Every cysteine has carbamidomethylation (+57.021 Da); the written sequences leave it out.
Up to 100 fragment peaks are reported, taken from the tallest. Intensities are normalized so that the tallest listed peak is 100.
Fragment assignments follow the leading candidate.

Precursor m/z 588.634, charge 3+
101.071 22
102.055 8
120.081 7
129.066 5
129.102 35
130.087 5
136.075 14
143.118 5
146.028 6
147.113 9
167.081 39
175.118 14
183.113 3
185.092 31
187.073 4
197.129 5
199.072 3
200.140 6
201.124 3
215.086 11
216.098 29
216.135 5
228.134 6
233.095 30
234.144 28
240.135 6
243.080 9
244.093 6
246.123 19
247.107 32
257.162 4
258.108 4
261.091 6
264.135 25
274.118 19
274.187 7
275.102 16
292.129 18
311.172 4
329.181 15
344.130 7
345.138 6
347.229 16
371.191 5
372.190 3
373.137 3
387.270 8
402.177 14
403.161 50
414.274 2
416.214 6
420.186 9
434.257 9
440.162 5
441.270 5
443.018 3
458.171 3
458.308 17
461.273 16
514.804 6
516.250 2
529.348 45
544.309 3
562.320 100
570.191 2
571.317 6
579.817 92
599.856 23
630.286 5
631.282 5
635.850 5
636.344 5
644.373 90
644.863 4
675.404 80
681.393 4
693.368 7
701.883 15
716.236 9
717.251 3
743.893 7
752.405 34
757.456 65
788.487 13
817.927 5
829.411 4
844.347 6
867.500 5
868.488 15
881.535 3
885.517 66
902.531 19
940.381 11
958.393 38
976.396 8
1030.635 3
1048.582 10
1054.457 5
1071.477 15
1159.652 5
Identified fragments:
| m/z | ion |
|---|---|
| 147.11 | y1+ |
| 234.14 | y2+ |
| 347.23 | y3+ |
| 461.27 | y4+ |
| 562.32 | y5+ |
| 675.40 | y6+ |
| 788.49 | y7+ |
| 902.53 | y8+ |
| 1030.64 | y9+ |
| 644.86 | y11++ |
| 701.88 | y12++ |
| 752.41 | y13++ |
| 817.93 | y14++ |
| 261.09 | b2+ |
| 976.40 | b8+ |
| 129.10 | y1-H2O+ |
| 130.09 | y1-NH3+ |
| 216.14 | y2-H2O+ |
| 544.31 | y5-H2O+ |
| 635.85 | y11-H2O++ |
| 636.34 | y11-NH3++ |
| 693.37 | y12-NH3++ |
| 743.89 | y13-NH3++ |
| 243.08 | b2-H2O+ |
| 344.13 | b3-H2O+ |
| 458.17 | b4-H2O+ |
| 844.35 | b7-H2O+ |
| 958.39 | b8-H2O+ |
| 1071.48 | b9-H2O+ |
| 102.06 | a1+ |
| 233.10 | a2+ |
| 311.17 | int(ITN-H2O) |
| 329.18 | int(ITN) |
| 345.14 | int(TNE) |
| 372.19 | int(EKN) |
| 373.14 | int(NEE) |
| 416.21 | int(TNLS) |
Match: EMTNEEKNIITNLSK - 99%
Modified residues: none | Theoretical neutral mass: 1762.8771 Da | Measured neutral mass: 1762.880 Da | Stretches of unproven order: none

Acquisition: The biological material was derived from Homo sapiens. Sample details: strain: HCC1937; material: cells; extract: HLA class I bound peptides (immunoprecipitation); method: Q Exactive. Which fragmentation method? HCD.